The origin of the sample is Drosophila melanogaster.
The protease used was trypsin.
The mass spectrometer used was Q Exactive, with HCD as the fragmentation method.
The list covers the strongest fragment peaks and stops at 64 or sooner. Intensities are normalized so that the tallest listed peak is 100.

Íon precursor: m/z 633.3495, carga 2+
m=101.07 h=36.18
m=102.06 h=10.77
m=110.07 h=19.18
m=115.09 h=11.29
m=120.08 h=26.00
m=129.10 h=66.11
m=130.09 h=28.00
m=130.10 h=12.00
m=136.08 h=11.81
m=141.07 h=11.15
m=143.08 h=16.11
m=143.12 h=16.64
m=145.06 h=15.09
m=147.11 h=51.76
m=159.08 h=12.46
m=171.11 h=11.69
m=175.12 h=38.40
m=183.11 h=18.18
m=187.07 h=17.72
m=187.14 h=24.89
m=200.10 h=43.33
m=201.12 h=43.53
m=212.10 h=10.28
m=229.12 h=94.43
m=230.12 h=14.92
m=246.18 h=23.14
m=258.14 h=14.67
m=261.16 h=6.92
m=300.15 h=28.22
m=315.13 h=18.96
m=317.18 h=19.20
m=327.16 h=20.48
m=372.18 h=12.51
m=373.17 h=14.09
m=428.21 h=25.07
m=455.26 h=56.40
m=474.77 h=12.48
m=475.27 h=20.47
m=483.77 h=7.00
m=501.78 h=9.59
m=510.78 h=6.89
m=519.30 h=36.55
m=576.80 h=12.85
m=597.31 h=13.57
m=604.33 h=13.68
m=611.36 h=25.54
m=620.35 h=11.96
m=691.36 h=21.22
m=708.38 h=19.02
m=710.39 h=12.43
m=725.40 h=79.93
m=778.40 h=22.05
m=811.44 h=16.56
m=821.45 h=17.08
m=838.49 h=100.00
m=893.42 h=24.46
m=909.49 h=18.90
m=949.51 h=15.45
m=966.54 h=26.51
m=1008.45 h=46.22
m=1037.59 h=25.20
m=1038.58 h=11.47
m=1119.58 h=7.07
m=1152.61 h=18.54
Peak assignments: y1 = 147.11 | y2 = 261.16 | y4 = 455.26 | y5 = 611.36 | y6 = 725.40 | y7 = 838.49 | y8 = 966.54 | y8^2 = 483.77 | y9 = 1037.59 | y9^2 = 519.30 | y10 = 1152.61 | y10^2 = 576.80 | b2 = 229.12 | b3 = 300.15 | b4 = 428.21 | b7 = 811.44 | b10 = 1119.58 | y1-H2O = 129.10 | y1-NH3 = 130.09 | y6-NH3 = 708.38 | y7-NH3 = 821.45 | y8-NH3 = 949.51 | y8-NH3^2 = 475.27 | y9-NH3^2 = 510.78 | a2 = 201.12 | internal-DA-CO = 159.08 | internal-DA = 187.07 | internal-AQ = 200.10 | internal-PN = 212.10 | internal-DAQ = 315.13 | immonium Q = 101.07
Possible sequences:
1. LDAQLNRPPNK (99%)
Formula: C54H92N18O17
Error: -3.4 ppm
Cleavages seen: 9 of 10
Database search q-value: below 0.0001
Protein: Serine-arginine repetitive matrix 2/3/4, isoform F (Srrm234, A8JNI2)
Residues: 44-54
Protein's organism: Drosophila melanogaster
Precursor neutral mass: 1264.684 Da
Stretches of unproven order: none